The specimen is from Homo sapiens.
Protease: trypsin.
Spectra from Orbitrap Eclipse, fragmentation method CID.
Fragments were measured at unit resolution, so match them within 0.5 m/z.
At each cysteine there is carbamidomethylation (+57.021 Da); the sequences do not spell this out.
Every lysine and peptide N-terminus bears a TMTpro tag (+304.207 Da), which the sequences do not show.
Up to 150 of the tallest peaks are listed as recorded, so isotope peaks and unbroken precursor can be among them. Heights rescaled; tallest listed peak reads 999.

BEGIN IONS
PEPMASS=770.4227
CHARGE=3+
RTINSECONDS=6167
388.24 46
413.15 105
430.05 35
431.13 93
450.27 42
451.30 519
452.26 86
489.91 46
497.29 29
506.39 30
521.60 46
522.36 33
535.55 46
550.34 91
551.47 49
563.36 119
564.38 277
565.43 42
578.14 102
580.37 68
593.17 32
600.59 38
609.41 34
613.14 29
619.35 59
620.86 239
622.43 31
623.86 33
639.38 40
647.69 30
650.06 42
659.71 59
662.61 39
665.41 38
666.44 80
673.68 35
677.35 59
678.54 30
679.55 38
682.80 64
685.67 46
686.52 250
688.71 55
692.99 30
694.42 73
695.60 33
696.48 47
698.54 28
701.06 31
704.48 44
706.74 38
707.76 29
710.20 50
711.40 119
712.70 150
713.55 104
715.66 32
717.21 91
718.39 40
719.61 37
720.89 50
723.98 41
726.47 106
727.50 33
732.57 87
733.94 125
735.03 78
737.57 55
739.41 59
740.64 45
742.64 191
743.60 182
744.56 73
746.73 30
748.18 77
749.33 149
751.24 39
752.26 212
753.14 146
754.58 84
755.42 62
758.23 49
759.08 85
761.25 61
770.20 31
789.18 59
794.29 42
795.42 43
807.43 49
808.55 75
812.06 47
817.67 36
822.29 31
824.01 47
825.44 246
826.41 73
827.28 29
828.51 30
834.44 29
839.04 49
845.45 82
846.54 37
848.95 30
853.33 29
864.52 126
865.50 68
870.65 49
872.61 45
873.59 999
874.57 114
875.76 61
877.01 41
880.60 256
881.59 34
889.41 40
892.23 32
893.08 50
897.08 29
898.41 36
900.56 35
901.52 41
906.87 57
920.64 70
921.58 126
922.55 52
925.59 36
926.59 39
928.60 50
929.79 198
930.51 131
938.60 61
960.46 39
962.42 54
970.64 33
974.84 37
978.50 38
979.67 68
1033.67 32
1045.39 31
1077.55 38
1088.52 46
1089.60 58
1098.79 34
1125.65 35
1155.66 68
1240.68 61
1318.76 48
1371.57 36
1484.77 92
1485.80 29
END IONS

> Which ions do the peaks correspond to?
mz,ion
413.15,y4^2
451.30,y1
452.26,y1 iso1
563.36,b7^2
564.38,y2
565.43,y2 iso1
620.86,b8^2
686.52,b9^2
711.40,y3
733.94,b10-H2O^2
825.44,y4
826.41,y4 iso1
864.52,b5
865.50,b5 iso1
873.59,b12^2
929.79,b13^2
938.60,y5
978.50,b6
1125.65,b7
1240.68,b8
1484.77,b10
1485.80,b10 iso1

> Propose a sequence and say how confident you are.
VFDVVNFDMINM(+15.99)LK
Assignment confidence: firm

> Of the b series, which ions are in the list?
b5, b6, b7, b8, b9, b10, b12 and b13.

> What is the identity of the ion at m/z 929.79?
m/z 929.79 is identified as b13^2, representing the first 13 residues (VFDVVNFDMINML), charge 2+.

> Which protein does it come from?
Peptidylprolyl isomerase domain and WD repeat-containing protein 1 (PPWD1, Q96BP3), residues 159 to 172.